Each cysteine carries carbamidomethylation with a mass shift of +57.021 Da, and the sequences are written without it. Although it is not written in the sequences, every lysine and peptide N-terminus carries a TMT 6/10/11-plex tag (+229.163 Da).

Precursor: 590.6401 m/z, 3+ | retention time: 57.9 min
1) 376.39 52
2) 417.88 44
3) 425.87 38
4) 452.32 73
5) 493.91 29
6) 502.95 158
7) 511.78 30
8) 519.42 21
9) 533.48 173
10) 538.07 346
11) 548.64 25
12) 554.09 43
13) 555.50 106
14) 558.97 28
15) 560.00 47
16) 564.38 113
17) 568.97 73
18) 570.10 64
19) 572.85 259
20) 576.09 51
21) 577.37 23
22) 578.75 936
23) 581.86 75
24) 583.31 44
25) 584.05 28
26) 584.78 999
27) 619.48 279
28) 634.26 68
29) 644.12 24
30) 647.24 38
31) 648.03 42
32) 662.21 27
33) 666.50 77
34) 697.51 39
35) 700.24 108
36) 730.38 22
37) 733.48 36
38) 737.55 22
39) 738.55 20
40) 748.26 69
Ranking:
1. VYAVATSTNTPCTR	0.90
Theoretical neutral mass: 1768.8981 Da
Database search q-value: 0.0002
From protein: Cleavage and polyadenylation specificity factor subunit 1 (Cpsf1, Q9EPU4)
Observed mass: 1768.898 Da
Order taken from the database: V1-A5, T6-N9, P11-R14
Peak identities:
prec-H2O^3: 584.78
b10^2: 619.48
y4: 533.48
b8-H2O^2: 502.95
y5: 634.26
b5: 733.48

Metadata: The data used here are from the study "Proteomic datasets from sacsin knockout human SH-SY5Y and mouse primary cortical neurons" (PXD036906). The sample was obtained from Mus musculus. Proteolysis: trypsin. Fragmented by CID. The fragment scans are low resolution (about ±0.5 m/z).